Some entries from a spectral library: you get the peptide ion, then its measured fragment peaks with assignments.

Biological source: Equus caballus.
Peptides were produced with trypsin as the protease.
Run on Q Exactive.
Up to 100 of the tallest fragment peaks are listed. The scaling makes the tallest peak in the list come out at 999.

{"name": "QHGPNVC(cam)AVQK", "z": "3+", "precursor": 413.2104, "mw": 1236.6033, "mzs": [101.072, 102.056, 110.072, 116.017, 120.081, 129.066, 129.103, 130.087, 133.044, 136.076, 143.118, 145.097, 147.113, 152.082, 171.113, 180.077, 188.093, 204.081, 213.087, 220.120, 221.104, 232.076, 239.151, 240.135, 248.115, 249.099, 257.161, 258.145, 266.126, 269.125, 275.172, 285.643, 286.136, 294.648, 299.172, 306.121, 323.147, 331.144, 374.240, 445.279, 489.222, 516.232, 517.217, 534.244, 588.286, 605.309, 616.285], "intensities": [251, 150, 999, 145, 339, 64, 679, 302, 465, 289, 254, 164, 408, 65, 98, 106, 139, 193, 147, 131, 251, 374, 178, 208, 205, 494, 334, 681, 231, 111, 324, 133, 296, 245, 110, 249, 172, 262, 208, 364, 120, 164, 370, 110, 107, 300, 118], "label": ["a(1)", "", "imm(H)", "", "", "", "y(1)-18", "y(1)-17", "imm(C(cam))", "", "int. AV-28", "", "y(1)", "", "int. AV", "", "", "int. C(cam)A-28", "", "", "", "int. C(cam)A", "", "", "b(2)-18", "b(2)-17", "y(2)-18", "y(2)-17", "b(2)", "int. GPN", "y(2)", "", "", "y(5)-17(2+)", "int. AVQ", "b(3)-17", "b(3)", "int. VC(cam)A", "y(3)", "y(4)", "", "b(5)-18", "b(5)-17", "b(5)", "y(5)-17", "y(5)", "b(6)-17"]}
Posterior probability: 99%